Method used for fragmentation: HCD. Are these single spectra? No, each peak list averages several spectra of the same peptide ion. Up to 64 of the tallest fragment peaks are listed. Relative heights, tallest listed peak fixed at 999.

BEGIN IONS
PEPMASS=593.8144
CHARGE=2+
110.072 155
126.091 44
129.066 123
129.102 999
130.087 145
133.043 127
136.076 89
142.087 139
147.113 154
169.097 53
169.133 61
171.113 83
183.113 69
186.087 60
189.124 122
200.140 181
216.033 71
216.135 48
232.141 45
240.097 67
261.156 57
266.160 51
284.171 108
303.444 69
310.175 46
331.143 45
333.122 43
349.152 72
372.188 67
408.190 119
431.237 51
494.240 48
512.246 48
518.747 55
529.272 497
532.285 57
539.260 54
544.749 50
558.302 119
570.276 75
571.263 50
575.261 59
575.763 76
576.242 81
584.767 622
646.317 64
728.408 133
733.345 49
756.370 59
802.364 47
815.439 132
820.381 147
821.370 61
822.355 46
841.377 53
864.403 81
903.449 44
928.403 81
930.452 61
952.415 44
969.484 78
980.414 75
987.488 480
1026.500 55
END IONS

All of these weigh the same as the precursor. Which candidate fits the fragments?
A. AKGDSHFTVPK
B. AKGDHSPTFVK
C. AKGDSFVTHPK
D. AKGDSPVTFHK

D

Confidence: confident, 99%
Peak assignments:
| m/z | ion |
|---|---|
| 129.10 | y1-H2O |
| 987.49 | y9 |
| 200.14 | b2 |
| 110.07 | imm. H |
| 147.11 | y1 |
| 130.09 | y1-NH3 |
| 728.41 | y6 |
| 815.44 | y7 |
| 558.30 | y10++ |
| 284.17 | y2 |
| 969.48 | y9-H2O |
| 183.11 | b2-NH3 |
| 372.19 | b4 |
| 930.45 | y8 |
| 756.37 | b8 |
| 532.29 | y4 |
| 266.16 | y2-H2O |
| 431.24 | y3 |
| 494.24 | y9++ |
| 512.25 | b10-NH3++ |
| 903.45 | b9 |